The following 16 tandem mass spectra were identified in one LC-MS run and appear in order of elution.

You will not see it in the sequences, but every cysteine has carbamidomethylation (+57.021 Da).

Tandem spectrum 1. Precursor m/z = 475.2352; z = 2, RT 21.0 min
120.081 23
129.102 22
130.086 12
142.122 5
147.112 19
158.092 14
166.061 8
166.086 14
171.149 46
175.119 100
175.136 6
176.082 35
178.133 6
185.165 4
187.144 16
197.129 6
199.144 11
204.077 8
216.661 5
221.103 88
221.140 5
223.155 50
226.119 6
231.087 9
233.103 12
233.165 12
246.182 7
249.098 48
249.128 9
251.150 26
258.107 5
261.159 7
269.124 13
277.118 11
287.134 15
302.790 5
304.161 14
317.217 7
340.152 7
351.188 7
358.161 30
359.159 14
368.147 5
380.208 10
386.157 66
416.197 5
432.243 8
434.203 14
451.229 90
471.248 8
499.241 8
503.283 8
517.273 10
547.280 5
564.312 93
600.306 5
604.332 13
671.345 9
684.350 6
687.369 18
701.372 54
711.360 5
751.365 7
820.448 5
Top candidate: [Gln->pyro-Glu]-QHHIFER
Confidence: confident
Peak labels: imm. F = 120.081, y1-NH3 = 158.092, y1 = 175.119, a2 = 221.103, internal-HI-CO = 223.155, b2-H2O = 231.087, internal-IF-CO = 233.165, b2 = 249.098, internal-HI = 251.150, internal-IF = 261.159, internal-FE = 277.118, y2-NH3 = 287.134, y2 = 304.161, y5++ = 351.188, a3 = 358.161, b3-H2O = 368.147, b3 = 386.157, y3-NH3 = 434.203, y3 = 451.229, a4 = 471.248, b4 = 499.241, y4 = 564.312, y5-NH3 = 684.350, y5 = 701.372
Likely also present: VVM[Oxidation]TADAVK (2+, m/z 475.25): y1 = 147.112, b2 = 199.144, y2 = 246.182, y3 = 317.217, y4 = 432.243, y5 = 503.283, y6 = 604.332, y7 = 751.365

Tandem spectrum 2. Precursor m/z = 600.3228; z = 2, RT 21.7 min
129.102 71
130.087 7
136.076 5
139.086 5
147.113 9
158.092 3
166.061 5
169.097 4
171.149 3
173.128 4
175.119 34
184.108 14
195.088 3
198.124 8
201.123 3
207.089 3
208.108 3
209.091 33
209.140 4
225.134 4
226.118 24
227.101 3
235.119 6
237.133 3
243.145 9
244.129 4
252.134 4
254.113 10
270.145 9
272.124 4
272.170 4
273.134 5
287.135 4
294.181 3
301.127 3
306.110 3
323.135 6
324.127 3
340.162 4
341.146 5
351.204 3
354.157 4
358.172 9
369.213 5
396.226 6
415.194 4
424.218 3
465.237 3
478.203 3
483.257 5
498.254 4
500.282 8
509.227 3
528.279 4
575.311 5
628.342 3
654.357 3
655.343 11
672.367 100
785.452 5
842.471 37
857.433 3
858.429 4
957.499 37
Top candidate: NKDGIPATVER
Confidence: confident
Peak labels: y1-NH3 = 158.092, internal-PA = 169.097, internal-TV-CO = 173.128, y1 = 175.119, internal-TV = 201.123, b2-H2O = 225.134, b2-NH3 = 226.118, b2 = 243.145, internal-KD = 244.129, internal-PAT-H2O = 252.134, internal-PAT = 270.145, y2-NH3 = 287.135, b3-H2O = 340.162, b3-NH3 = 341.146, b3 = 358.172, internal-PATV = 369.213, b4 = 415.194, internal-PATVE = 498.254, a5 = 500.282, b5 = 528.279, y5 = 575.311, y6-H2O = 654.357, y6-NH3 = 655.343, y6 = 672.367, y7 = 785.452, y8 = 842.471, y9 = 957.499

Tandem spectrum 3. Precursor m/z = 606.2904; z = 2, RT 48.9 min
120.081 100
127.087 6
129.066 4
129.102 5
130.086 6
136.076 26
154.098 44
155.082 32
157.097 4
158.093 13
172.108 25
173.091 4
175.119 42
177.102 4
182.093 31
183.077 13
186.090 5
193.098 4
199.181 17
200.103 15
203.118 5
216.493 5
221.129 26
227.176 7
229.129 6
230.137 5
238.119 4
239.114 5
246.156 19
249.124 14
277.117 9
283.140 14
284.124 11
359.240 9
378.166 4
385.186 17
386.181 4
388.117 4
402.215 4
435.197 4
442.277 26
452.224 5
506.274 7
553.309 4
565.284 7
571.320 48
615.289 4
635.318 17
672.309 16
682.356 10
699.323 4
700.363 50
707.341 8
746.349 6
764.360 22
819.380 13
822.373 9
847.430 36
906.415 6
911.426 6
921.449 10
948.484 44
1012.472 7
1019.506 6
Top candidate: QATFEEM[Oxidation]IAR
Confidence: confident
Peak labels: imm. F = 120.081, y1-NH3 = 158.093, a2 = 172.108, y1 = 175.119, b2-H2O = 182.093, b2-NH3 = 183.077, b2 = 200.103, y2-NH3 = 229.129, y2 = 246.156, b3-H2O = 283.140, b3-NH3 = 284.124, y3 = 359.240, internal-TFE = 378.166, y4-CH4SO = 442.277, y4 = 506.274, y5-CH4SO = 571.320, y5 = 635.318, y6-CH4SO = 700.363, y6-H2O = 746.349, y6 = 764.360, y7-CH4SO = 847.430, y7 = 911.426, y8-CH4SO = 948.484, y8 = 1012.472

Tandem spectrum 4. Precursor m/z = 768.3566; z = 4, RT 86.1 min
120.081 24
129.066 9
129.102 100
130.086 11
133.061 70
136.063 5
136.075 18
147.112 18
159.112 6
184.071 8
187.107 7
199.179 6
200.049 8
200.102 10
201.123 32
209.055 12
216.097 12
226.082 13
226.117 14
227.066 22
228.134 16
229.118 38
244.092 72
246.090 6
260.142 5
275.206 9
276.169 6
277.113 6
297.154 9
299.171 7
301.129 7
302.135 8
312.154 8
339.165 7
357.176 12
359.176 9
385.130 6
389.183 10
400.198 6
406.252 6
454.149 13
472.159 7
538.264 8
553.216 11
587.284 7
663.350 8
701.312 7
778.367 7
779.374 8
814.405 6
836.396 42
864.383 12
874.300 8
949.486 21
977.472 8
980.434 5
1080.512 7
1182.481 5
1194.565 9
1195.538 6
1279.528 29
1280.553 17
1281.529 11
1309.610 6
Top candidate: DQLSVDVHYYPQAFKPSDSDDEQMKK
Confidence: fairly confident
Peak labels: imm. F = 120.081, y1-H2O = 129.102, y1-NH3 = 130.086, imm. Y = 136.075, y1 = 147.112, a2 = 216.097, b2-H2O = 226.082, b2-NH3 = 227.066, b2 = 244.092, y2 = 275.206, internal-PQA = 297.154, internal-SVD = 302.135, b3-H2O = 339.165, b3 = 357.176, internal-YPQ = 389.183, internal-VHY = 400.198, y3 = 406.252, y5 = 663.350, y6 = 778.367, y8 = 980.434, b19-H2O++ = 1080.512, y10 = 1182.481, b21-H2O++ = 1195.538, y11 = 1279.528

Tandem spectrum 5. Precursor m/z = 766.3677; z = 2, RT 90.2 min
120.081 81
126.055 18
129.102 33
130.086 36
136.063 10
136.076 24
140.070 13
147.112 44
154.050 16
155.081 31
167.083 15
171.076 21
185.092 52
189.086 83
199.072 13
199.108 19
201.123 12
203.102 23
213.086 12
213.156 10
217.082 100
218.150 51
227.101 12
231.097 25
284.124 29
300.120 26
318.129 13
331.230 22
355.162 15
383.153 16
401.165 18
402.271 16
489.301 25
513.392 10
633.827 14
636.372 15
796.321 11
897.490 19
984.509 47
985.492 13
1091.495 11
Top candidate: SETTESGGFFSAIAK
Confidence: confident
Peak labels: imm. F = 120.081, y1-H2O = 129.102, y1-NH3 = 130.086, y1 = 147.112, internal-TT-H2O = 185.092, a2 = 189.086, b2-H2O = 199.072, y2-NH3 = 201.123, internal-TT = 203.102, internal-ET-H2O = 213.086, b2 = 217.082, y2 = 218.150, internal-ET = 231.097, b3-H2O = 300.120, b3 = 318.129, y3 = 331.230, b4-H2O = 401.165, y4 = 402.271, y5 = 489.301, y6 = 636.372, y9 = 897.490, y10 = 984.509

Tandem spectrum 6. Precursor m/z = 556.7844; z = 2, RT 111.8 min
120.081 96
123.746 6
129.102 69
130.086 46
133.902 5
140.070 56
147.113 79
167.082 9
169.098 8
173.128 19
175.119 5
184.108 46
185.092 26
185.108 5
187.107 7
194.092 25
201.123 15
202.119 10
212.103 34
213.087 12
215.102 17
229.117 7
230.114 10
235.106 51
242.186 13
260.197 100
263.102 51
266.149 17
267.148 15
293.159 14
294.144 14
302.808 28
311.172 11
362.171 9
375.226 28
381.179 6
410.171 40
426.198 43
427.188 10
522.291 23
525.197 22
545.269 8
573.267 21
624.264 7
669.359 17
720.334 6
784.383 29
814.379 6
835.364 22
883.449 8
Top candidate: QTVDFFDLK
Confidence: confident
Peak labels: imm. F = 120.081, y1-H2O = 129.102, y1-NH3 = 130.086, y1 = 147.113, internal-TV-CO = 173.128, internal-VD-CO = 187.107, internal-TV = 201.123, a2 = 202.119, b2-H2O = 212.103, b2-NH3 = 213.087, internal-VD = 215.102, internal-DL = 229.117, b2 = 230.114, internal-DF-CO = 235.106, y2-H2O = 242.186, y2 = 260.197, internal-DF = 263.102, b3-H2O = 311.172, internal-VDF = 362.171, y3 = 375.226, internal-DFF = 410.171, b4-H2O = 426.198, b4-NH3 = 427.188, y4 = 522.291, internal-DFFD = 525.197, b5-H2O = 573.267, y5 = 669.359, b6-H2O = 720.334, y6 = 784.383, b7-H2O = 835.364, y7 = 883.449

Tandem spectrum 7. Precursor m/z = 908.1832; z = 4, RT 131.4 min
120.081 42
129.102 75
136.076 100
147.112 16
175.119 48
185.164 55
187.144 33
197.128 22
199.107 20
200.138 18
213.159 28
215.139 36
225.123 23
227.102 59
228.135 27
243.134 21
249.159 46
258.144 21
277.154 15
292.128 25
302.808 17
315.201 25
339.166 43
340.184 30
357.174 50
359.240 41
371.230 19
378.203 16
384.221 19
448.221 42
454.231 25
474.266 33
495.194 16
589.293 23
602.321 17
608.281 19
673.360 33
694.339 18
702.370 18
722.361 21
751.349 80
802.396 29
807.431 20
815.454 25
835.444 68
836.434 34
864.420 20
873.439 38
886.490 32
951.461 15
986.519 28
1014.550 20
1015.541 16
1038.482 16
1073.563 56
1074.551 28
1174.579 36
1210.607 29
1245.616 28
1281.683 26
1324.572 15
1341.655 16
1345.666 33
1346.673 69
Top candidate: VKDQNHIPELNVYQCGTYEMHSLAEAQDIAR
Confidence: fairly confident
Peak labels: imm. Y = 136.076, y1 = 175.119, a3 = 315.201, internal-ELN-H2O = 339.166, internal-IPE = 340.184, internal-ELN = 357.174, y3 = 359.240, b4-NH3 = 454.231, y4 = 474.266, internal-DQNH = 495.194, y5 = 602.321, y6 = 673.360, b6 = 722.361, y7 = 802.396, b7 = 835.444, y8 = 873.439, y9 = 986.519, y10 = 1073.563, y11 = 1210.607, y12 = 1341.655

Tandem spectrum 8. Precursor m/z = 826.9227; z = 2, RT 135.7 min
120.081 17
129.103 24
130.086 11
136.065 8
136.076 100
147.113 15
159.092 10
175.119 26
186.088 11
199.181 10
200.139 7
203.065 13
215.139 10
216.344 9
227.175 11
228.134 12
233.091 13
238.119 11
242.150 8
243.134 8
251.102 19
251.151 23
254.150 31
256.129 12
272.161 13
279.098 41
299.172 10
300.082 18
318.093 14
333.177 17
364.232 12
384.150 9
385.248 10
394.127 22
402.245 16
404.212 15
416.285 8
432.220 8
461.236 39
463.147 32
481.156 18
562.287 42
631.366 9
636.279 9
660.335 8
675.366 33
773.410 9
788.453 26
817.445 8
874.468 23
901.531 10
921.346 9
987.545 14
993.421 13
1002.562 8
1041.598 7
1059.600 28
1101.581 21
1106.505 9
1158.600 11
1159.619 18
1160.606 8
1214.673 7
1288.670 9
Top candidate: YDDSIGTIILTGAGEK
Confidence: confident
Peak labels: y1-H2O = 129.103, y1-NH3 = 130.086, imm. Y = 136.076, y1 = 147.113, internal-GAG = 186.088, internal-II-CO = 199.181, internal-DS = 203.065, internal-TI = 215.139, internal-II = 227.175, a2 = 251.102, internal-IGT-H2O = 254.150, internal-IGT = 272.161, b2 = 279.098, internal-DDS-H2O = 300.082, internal-DDS = 318.093, y3 = 333.177, internal-IGTI = 385.248, b3 = 394.127, y4 = 404.212, y5 = 461.236, b4-H2O = 463.147, b4 = 481.156, y6 = 562.287, y7 = 675.366, y8 = 788.453, y9 = 901.531, y11-H2O = 1041.598, y11 = 1059.600
Likely also present: LAPSALNITLVEAGER (2+, m/z 827.46): y1 = 175.119, y4 = 432.220, y6 = 660.335, y7 = 773.410, y8 = 874.468, y9 = 987.545, y11 = 1214.673

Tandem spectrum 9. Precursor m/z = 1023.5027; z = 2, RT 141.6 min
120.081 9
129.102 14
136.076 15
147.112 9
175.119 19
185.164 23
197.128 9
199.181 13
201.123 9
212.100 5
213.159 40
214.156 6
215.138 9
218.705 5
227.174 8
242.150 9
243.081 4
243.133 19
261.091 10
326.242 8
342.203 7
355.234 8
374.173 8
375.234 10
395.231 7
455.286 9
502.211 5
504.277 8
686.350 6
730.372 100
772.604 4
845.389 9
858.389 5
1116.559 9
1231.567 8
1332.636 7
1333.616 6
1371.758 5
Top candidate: LVIEMETNGTIDPEESIR
Confidence: confident
Peak labels: y1 = 175.119, a2 = 185.164, internal-TI-H2O = 197.128, internal-SI = 201.123, b2 = 213.159, internal-TI = 215.138, internal-EM-H2O = 243.081, internal-IE = 243.133, internal-EM = 261.091, b3 = 326.242, internal-VIE = 342.203, internal-IEM = 374.173, y3 = 375.234, b4 = 455.286, y4 = 504.277, y6 = 730.372, y10 = 1116.559

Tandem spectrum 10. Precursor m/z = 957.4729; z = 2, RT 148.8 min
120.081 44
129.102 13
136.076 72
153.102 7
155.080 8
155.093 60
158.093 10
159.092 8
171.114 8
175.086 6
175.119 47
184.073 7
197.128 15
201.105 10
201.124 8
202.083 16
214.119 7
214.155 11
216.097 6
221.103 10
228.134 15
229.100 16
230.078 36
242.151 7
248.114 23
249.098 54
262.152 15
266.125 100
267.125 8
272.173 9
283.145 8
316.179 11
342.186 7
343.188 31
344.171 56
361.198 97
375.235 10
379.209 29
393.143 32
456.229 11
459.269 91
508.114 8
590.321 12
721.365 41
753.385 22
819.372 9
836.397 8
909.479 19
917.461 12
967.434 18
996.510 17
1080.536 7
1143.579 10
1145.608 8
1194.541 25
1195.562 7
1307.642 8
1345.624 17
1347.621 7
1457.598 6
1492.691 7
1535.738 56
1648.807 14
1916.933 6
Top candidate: HQLPMINIMDFDGNIR
Confidence: confident
Peak labels: imm. F = 120.081, y1-NH3 = 158.093, y1 = 175.119, internal-PM-CO = 201.105, internal-QL-CO = 214.155, internal-IN = 228.134, internal-PM = 229.100, internal-QL = 242.151, b2-H2O = 248.114, b2-NH3 = 249.098, b2 = 266.125, internal-LPM = 342.186, b3-H2O = 361.198, b3 = 379.209, internal-PMIN = 456.229, y4 = 459.269, y6 = 721.365, y7-NH3 = 819.372, y7 = 836.397, y8 = 967.434, y11 = 1307.642, y13 = 1535.738

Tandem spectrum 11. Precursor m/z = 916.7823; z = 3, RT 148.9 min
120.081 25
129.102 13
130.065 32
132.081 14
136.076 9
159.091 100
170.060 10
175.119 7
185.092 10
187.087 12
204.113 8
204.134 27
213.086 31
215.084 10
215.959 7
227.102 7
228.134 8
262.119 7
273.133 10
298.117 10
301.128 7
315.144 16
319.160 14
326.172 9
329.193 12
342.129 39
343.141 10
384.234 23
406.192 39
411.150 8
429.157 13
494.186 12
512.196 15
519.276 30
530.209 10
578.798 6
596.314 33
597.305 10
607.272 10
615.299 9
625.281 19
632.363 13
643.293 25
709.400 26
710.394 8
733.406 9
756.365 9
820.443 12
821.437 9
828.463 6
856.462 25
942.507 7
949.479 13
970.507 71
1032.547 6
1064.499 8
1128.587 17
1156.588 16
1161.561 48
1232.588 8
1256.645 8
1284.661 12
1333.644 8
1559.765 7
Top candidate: VQRPDLFNWQMTAPDESTLISDGK
Confidence: confident
Peak labels: imm. F = 120.081, y1-H2O = 129.102, imm. W = 159.091, internal-PD-CO = 185.092, y2 = 204.134, internal-PD = 213.086, b2 = 228.134, internal-FN = 262.119, internal-NW-CO = 273.133, internal-NW = 301.128, internal-WQ = 315.144, y3 = 319.160, internal-PDL = 326.172, internal-PDE = 342.129, b3 = 384.234, y4 = 406.192, internal-PDES = 429.157, y5 = 519.276, internal-PDEST = 530.209, b9++ = 578.798, b5 = 596.314, y6 = 632.363, internal-PDESTL = 643.293, b6 = 709.400, y7 = 733.406, y8 = 820.443, b7 = 856.462, a8 = 942.507, y9 = 949.479, b8 = 970.507, y10 = 1064.499, a9 = 1128.587, b9 = 1156.588, y11 = 1161.561, y12 = 1232.588, y13 = 1333.644

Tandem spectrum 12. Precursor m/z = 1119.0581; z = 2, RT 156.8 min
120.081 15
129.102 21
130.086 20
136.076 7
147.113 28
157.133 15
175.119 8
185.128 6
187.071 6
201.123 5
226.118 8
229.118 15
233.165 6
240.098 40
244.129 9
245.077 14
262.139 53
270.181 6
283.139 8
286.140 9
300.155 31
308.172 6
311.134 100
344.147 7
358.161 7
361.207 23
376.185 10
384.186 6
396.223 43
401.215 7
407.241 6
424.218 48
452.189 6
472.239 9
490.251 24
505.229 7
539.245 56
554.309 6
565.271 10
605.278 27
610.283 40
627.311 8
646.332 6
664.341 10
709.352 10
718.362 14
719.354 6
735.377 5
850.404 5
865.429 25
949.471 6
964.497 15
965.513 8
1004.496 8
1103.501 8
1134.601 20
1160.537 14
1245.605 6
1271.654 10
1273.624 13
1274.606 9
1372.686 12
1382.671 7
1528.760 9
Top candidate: [Gln->pyro-Glu]-QQAIDAVEQHGIVFIDEVDK
Confidence: confident
Peak labels: imm. F = 120.081, y1-H2O = 129.102, y1-NH3 = 130.086, y1 = 147.113, internal-AI-CO = 157.133, internal-AI = 185.128, internal-DA = 187.071, internal-ID-CO = 201.123, internal-ID = 229.118, b2 = 240.098, y2-H2O = 244.129, internal-DE = 245.077, y2 = 262.139, internal-GIV = 270.181, a3 = 283.139, internal-DAV = 286.140, internal-AID = 300.155, internal-HGI = 308.172, b3 = 311.134, internal-DEV = 344.147, internal-IDE = 358.161, y3 = 361.207, internal-FID = 376.185, a4 = 396.223, internal-HGIV = 407.241, b4 = 424.218, internal-EQHG = 452.189, y4-H2O = 472.239, y4 = 490.251, internal-FIDE = 505.229, b5 = 539.245, y5 = 605.278, b6 = 610.283, b7 = 709.352, y6 = 718.362, y7 = 865.429, y8 = 964.497, b10 = 1103.501, y10 = 1134.601, b11 = 1160.537, y11 = 1271.654, b12 = 1273.624, b13 = 1372.686, y13 = 1528.760

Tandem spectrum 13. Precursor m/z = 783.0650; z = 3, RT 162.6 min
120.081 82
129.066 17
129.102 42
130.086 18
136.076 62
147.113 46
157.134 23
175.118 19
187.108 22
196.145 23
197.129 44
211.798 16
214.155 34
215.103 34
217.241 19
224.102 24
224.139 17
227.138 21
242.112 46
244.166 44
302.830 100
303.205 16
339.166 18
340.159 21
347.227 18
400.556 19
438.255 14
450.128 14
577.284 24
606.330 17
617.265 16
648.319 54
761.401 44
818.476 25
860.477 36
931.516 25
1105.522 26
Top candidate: GTTLGADNGVGMASALAVLADDTVK
Confidence: fairly confident
Peak labels: y1-H2O = 129.102, y1-NH3 = 130.086, y1 = 147.113, b3-H2O = 242.112, y3 = 347.227, y5 = 577.284, y6 = 648.319, y7 = 761.401, y8 = 860.477, y9 = 931.516

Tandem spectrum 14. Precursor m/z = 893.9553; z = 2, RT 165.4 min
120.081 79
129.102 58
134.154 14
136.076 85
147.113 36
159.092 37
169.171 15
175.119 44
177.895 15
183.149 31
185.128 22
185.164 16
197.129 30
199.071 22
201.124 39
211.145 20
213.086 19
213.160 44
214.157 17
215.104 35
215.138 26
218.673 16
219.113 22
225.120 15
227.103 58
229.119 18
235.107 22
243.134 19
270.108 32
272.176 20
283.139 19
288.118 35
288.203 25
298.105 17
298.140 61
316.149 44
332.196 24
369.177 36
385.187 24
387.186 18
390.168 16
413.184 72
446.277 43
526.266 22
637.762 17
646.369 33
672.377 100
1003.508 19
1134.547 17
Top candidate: VDTAIFAAYYPEWLK
Confidence: fairly confident
Peak labels: imm. F = 120.081, y1-H2O = 129.102, imm. Y = 136.076, y1 = 147.113, imm. W = 159.092, b2 = 215.104, internal-DTA-H2O = 270.108, internal-DTA = 288.118, b3-H2O = 298.140, b3 = 316.149, internal-AIF = 332.196, b4-H2O = 369.177, b4 = 387.186, internal-YPE = 390.168, internal-PEW = 413.184, y3 = 446.277, y8-H2O++ = 526.266, y5 = 672.377

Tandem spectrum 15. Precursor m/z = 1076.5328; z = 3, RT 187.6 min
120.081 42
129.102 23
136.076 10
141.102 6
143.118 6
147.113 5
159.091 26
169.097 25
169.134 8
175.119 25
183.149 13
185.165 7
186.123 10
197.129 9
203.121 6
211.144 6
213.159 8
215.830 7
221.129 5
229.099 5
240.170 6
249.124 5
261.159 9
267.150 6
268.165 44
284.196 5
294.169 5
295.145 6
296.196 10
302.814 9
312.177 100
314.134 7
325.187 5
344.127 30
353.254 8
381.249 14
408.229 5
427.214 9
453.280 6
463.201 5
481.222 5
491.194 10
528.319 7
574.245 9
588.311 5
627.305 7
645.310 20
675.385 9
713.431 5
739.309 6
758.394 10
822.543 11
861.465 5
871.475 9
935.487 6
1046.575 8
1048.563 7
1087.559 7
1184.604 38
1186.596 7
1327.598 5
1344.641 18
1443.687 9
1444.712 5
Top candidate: GKPAVIFFWPMDFTFVCPSELIAFDHR
Confidence: confident
Peak labels: imm. F = 120.081, imm. W = 159.091, b2-NH3 = 169.097, y1 = 175.119, internal-VI-CO = 185.165, b2 = 186.123, internal-VI = 213.159, internal-FT-CO = 221.129, internal-PM = 229.099, internal-FT = 249.124, internal-IF = 261.159, internal-PAV = 268.165, internal-AVI = 284.196, y2-H2O = 294.169, y2-NH3 = 295.145, y2 = 312.177, internal-PSE = 314.134, internal-PMD = 344.127, internal-PAVI = 381.249, internal-IFF = 408.229, b5 = 453.280, internal-FFW = 481.222, internal-PMDF = 491.194, internal-PAVIF = 528.319, y5-H2O = 627.305, y5 = 645.310, internal-PAVIFF = 675.385, b7 = 713.431, internal-PMDFTF = 739.309, y6 = 758.394, y7 = 871.475, b9 = 1046.575, y9 = 1087.559, y10 = 1184.604, y11-NH3 = 1327.598, y11 = 1344.641, y12 = 1443.687

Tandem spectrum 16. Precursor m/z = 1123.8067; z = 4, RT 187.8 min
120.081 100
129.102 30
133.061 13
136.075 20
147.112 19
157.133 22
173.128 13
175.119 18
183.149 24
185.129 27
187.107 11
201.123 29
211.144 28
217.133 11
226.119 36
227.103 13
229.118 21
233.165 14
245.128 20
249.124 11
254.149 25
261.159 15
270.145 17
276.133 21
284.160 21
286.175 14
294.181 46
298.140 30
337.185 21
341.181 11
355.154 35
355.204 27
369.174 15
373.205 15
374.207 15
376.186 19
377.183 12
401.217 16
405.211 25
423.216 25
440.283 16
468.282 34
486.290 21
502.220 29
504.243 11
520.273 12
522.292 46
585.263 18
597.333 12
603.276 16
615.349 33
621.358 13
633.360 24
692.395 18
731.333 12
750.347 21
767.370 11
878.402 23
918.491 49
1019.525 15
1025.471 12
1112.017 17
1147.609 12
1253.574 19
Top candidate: ALTSLFPQEFTFQFLDIGTLPLYNQDDDDKTPEAVVEFK
Confidence: fairly confident
Peak labels: imm. F = 120.081, y1-H2O = 129.102, imm. Y = 136.075, y1 = 147.112, a2 = 157.133, internal-SL-CO = 173.128, internal-LP-CO = 183.149, b2 = 185.129, internal-SL = 201.123, internal-LP = 211.144, internal-FP-CO = 217.133, internal-PQ = 226.119, internal-PE = 227.103, internal-LD = 229.118, internal-LF-CO = 233.165, internal-FP = 245.128, internal-FT = 249.124, internal-LF = 261.159, internal-FQ = 276.133, b3 = 286.175, y2 = 294.181, internal-PEA = 298.140, b4 = 373.205, internal-PLY = 374.207, internal-FLD = 376.186, internal-TFQ = 377.183, y3-H2O = 405.211, y3 = 423.216, b5-H2O = 468.282, b5 = 486.290, internal-QFLD = 504.243, y4 = 522.292, internal-PQEFT = 603.276, b6-H2O = 615.349, y5 = 621.358, b6 = 633.360, y6 = 692.395, internal-PLYNQD = 731.333, internal-PQEFTF = 750.347, y8 = 918.491, y9 = 1019.525, y19++ = 1112.017

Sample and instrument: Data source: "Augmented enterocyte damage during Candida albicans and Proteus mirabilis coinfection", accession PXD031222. The study covers Candida albicans and Proteus mirabilis HI4320. Experimental condition: strain: HI4320; medium: KBM cell culture medium; treatment: none (unconditioned medium); time: 5 h. Digestion was done with trypsin. Acquired on Q Exactive HF.